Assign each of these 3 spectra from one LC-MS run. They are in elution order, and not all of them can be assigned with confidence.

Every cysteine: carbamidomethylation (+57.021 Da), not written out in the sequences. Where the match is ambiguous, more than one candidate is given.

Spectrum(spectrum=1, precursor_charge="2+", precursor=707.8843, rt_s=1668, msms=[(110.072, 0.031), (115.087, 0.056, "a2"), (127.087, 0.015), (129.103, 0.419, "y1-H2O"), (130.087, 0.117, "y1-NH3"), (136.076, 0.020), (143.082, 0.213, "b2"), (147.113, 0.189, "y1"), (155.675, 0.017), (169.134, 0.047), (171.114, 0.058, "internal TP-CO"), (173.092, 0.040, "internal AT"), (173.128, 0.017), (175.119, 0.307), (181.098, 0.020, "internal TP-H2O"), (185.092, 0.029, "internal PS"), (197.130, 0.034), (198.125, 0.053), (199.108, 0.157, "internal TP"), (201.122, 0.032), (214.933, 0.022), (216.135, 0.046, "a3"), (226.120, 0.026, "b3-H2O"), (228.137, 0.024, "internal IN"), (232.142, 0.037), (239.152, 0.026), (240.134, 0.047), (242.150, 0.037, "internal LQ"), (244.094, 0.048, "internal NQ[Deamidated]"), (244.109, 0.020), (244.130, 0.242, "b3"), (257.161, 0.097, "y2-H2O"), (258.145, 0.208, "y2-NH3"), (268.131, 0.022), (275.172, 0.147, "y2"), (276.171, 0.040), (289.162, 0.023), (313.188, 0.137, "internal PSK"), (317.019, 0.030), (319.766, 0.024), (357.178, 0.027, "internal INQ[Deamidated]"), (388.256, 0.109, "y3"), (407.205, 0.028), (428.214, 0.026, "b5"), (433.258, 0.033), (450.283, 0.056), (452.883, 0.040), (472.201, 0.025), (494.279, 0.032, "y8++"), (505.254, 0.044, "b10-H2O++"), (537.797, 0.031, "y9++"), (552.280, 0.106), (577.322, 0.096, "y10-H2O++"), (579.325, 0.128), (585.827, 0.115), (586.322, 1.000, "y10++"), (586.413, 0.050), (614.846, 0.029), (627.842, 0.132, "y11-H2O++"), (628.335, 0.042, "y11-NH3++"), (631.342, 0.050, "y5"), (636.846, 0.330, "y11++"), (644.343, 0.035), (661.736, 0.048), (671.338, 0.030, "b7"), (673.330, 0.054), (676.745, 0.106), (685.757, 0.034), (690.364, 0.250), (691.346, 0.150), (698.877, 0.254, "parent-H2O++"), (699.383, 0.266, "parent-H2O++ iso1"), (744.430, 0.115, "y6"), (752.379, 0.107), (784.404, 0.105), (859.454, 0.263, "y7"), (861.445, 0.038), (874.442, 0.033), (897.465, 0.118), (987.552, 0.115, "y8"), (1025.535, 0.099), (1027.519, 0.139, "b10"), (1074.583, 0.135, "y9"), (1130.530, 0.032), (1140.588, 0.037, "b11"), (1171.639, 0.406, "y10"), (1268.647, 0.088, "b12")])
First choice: AATPSKDINQ[Deamidated]LQK
Est. probability: 70%
Runners-up: AATPSKDIN[Deamidated]QLQK 30%

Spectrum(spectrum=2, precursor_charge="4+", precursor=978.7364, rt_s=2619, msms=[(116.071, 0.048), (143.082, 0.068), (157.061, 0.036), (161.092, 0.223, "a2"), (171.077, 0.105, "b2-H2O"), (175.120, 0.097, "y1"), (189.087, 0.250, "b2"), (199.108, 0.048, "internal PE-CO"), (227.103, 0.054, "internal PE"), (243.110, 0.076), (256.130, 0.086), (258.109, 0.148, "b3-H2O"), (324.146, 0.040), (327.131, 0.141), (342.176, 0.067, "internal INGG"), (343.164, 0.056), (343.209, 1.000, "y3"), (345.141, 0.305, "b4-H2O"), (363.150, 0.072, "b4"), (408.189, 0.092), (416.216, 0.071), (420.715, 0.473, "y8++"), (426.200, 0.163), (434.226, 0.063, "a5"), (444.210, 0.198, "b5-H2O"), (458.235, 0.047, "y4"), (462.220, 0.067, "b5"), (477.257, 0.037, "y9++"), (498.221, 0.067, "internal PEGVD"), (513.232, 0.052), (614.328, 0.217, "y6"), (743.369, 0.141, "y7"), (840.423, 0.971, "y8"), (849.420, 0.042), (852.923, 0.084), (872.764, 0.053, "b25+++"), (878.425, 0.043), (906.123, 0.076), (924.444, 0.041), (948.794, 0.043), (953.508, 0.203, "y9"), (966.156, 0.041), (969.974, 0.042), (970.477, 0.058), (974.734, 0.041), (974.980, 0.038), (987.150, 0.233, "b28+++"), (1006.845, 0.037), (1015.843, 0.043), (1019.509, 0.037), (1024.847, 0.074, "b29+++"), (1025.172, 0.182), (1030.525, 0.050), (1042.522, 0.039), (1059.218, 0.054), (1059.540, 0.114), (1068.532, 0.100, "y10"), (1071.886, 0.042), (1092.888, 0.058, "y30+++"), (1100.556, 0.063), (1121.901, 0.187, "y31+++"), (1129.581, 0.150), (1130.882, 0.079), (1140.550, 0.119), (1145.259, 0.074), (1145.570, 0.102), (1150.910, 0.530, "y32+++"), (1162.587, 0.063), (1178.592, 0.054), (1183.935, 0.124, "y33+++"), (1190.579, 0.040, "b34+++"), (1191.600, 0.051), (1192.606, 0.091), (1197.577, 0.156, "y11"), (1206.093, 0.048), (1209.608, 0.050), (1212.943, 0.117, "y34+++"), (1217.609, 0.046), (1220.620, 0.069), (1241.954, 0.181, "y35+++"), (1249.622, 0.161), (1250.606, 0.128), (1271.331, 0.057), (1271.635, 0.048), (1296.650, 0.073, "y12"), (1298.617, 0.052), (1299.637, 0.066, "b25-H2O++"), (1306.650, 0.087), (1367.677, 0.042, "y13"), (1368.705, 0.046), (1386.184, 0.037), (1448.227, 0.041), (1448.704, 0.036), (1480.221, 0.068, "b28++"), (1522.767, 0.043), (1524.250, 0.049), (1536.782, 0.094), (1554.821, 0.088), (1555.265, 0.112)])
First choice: TSSSVSSTSATINGGLRREQLM[Oxidation]HQAVEDLPEGVDPAR
Est. probability: 99%
Modifications: oxidation on M22
Formula: C160H267N51O61S
Theoretical neutral mass: 3910.9079 Da

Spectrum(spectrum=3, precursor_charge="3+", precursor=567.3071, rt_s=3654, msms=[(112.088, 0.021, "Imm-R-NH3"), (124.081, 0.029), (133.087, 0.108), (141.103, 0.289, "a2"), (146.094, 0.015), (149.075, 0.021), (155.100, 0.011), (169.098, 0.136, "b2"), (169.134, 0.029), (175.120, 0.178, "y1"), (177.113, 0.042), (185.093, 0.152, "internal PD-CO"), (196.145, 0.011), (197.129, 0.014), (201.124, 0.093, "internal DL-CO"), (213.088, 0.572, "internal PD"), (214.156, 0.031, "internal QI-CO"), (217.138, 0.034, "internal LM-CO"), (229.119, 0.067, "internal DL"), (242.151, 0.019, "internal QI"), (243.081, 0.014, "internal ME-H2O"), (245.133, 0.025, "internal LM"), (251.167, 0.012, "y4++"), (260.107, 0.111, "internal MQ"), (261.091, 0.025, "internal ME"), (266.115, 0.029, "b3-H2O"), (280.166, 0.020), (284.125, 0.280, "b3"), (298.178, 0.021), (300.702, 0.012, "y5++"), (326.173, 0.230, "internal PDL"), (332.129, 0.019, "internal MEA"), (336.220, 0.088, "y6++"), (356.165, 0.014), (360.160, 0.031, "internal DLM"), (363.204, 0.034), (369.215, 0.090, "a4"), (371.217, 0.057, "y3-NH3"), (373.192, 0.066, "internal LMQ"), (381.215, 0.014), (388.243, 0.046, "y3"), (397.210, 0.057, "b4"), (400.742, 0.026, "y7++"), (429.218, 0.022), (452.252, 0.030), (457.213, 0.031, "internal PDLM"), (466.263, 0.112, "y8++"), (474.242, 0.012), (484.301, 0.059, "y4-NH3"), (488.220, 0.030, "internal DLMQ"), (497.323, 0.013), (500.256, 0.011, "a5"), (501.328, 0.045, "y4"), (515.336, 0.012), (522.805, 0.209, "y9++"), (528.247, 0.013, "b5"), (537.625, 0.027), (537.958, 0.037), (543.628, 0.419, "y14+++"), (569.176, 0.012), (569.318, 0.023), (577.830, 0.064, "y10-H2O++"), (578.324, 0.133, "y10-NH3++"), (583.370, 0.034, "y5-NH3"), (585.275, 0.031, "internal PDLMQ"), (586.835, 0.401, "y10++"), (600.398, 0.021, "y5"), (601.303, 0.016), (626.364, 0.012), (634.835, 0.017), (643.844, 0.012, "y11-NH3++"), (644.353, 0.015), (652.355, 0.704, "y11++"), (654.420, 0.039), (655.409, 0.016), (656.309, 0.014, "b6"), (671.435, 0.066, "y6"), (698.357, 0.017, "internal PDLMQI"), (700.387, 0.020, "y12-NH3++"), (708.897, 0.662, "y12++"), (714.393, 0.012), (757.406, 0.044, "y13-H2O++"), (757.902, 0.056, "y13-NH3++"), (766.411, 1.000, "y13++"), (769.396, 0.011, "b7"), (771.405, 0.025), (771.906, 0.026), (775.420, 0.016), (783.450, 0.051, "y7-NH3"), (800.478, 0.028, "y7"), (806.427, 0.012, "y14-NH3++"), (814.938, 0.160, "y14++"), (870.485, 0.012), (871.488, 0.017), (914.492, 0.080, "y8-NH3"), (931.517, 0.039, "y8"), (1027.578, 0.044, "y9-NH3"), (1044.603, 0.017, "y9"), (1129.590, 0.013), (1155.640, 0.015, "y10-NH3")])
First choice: APDLMQIMEAVLGRR
Est. probability: 99%
Modifications: none
Formula: C72H126N22O21S2
Theoretical neutral mass: 1698.8909 Da

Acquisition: The sample was sourced from Homo sapiens. Protein cleavage by trypsin. The peptide ions were fragmented by HCD.